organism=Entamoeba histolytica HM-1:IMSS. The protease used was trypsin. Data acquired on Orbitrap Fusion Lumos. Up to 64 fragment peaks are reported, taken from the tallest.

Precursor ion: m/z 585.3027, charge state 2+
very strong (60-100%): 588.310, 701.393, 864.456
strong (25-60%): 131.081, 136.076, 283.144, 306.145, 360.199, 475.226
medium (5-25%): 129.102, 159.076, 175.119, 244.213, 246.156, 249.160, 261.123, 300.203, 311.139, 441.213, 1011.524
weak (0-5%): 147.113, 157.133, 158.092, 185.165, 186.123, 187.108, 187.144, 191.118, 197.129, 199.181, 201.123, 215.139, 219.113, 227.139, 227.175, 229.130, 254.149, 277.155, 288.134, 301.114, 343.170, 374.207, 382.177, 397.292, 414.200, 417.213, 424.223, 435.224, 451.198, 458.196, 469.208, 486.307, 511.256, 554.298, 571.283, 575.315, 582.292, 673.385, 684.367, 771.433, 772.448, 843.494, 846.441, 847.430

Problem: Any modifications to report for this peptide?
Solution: The answer is no.

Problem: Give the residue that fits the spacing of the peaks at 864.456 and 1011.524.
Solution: The gap comes to 147.068. The residue that fits is phenylalanine (F), residue mass 147.068.

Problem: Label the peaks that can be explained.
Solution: 131.08 is a2, 136.08 is immonium Y, 158.09 is y1-NH3, 159.08 is b2, 175.12 is y1, 191.12 is internal AF-CO, 199.18 is internal LL-CO, 219.11 is internal AF, 227.18 is internal LL, 229.13 is y2-NH3, 246.16 is y2, 249.16 is internal YL-CO, 277.16 is internal YL, 283.14 is internal FY-CO, 288.13 is b3-H2O, 301.11 is internal DNA, 306.15 is b3, 311.14 is internal FY, 343.17 is y3-NH3, 360.20 is y3, 382.18 is internal AFY, 414.20 is internal LDNA, 424.22 is y7-NH3^2+, 441.21 is a4, 451.20 is b4-H2O, 458.20 is y4-NH3, 469.21 is b4, 475.23 is y4, 554.30 is a5, 571.28 is y5-NH3, 582.29 is b5, 588.31 is y5, 684.37 is y6-NH3, 701.39 is y6, 846.44 is y7-H2O, 847.43 is y7-NH3, 864.46 is y7, 1011.52 is y8

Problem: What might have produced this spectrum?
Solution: SAFYLLDNAR - 99%

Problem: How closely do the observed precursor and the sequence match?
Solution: The calculated value is m/z 585.3011, and the resulting error is +2.7 ppm.